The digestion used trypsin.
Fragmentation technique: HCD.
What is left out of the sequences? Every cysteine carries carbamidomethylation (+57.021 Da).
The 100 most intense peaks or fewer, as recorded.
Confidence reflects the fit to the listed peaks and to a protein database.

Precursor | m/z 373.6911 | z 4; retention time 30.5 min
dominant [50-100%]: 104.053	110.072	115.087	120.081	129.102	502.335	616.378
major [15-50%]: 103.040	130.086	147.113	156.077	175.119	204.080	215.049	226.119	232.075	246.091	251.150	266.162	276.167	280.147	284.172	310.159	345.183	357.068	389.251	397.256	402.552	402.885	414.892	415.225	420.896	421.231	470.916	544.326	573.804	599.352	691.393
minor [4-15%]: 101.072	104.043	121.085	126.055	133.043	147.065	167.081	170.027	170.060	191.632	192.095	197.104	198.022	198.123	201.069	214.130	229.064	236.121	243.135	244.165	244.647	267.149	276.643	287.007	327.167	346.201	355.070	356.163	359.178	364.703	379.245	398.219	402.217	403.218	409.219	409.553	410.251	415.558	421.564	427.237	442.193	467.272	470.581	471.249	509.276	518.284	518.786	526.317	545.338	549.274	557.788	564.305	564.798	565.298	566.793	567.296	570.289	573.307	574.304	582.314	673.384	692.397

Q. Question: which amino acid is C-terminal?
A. Lysine, written K.

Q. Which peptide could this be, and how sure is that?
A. ACPQTDKFFLHK, 99%

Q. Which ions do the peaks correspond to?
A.
- 120.081: imm(F)
- 129.102: y1-H2O
- 110.072: imm(H)
- 232.075: b2
- 420.896: y10³⁺
- 204.080: a2
- 284.172: y2
- 421.231: y10³⁺ isotope
- 147.113: y1
- 544.326: y4
- 130.086: y1-NH3
- 266.162: y2-H2O
- 573.804: y9-NH3²⁺
- 691.393: y5
- 397.256: y3
- 442.193: int. PQTD
- 518.284: y8²⁺
- 133.043: imm(C(cam))
- 573.307: y9-H2O²⁺
- 398.219: int. FLH
- 574.304: y9-NH3²⁺ isotope
- 346.201: y5²⁺
- 570.289: int. PQTDK
- 121.085: imm(F) isotope
- 518.786: y8²⁺ isotope
- 327.167: int. PQT
- 582.314: y9²⁺
- 421.564: y10³⁺ 2nd isotope
- 692.397: y5 isotope
- 410.251: y6²⁺
- 526.317: y4-H2O
- 509.276: y8-H2O²⁺
- 379.245: y3-H2O
- 101.072: imm(Q)

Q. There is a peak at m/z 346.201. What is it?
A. m/z 346.201 is y5²⁺: the last 5 residues (FFLHK), charge 2+.

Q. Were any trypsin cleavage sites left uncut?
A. Yes, 1; the enzyme did not cut after K7.

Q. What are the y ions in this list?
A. y1, y2, y3, y4, y5, y6, y8, y9 and y10.